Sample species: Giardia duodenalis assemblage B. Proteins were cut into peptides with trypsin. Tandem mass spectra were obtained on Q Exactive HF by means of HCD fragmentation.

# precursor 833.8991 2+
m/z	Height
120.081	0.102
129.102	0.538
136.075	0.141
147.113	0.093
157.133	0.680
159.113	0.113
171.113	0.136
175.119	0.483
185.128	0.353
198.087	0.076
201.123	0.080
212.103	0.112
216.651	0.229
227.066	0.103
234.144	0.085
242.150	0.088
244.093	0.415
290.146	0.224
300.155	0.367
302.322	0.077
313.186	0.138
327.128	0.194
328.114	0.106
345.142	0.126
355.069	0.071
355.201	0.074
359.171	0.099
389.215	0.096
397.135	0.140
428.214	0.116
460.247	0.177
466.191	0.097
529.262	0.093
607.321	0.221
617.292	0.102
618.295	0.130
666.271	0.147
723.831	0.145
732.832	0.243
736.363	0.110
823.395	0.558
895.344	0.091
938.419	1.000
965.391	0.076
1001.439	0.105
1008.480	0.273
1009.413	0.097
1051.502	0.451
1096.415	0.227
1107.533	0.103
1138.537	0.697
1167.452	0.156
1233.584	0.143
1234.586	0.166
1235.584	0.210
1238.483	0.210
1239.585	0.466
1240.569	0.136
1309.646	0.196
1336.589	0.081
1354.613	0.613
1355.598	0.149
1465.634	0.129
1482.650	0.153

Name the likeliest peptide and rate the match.
AIQDTSIDSEFAVDR, 95%

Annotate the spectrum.
mz,ion
175.12,y1
290.15,y2
389.22,y3
460.25,y4
607.32,y5
736.36,y6
823.40,y7
938.42,y8
1051.50,y9
1138.54,y10
1239.59,y11
1354.61,y12
185.13,b2
313.19,b3
428.21,b4
529.26,b5
1465.63,y13-NH3
732.83,y13-H2O++
157.13,a2
171.11,int AV
201.12,int SI
242.15,int IQ
244.09,int QD
327.13,int QDT-H2O
345.14,int QDT
120.08,imm. F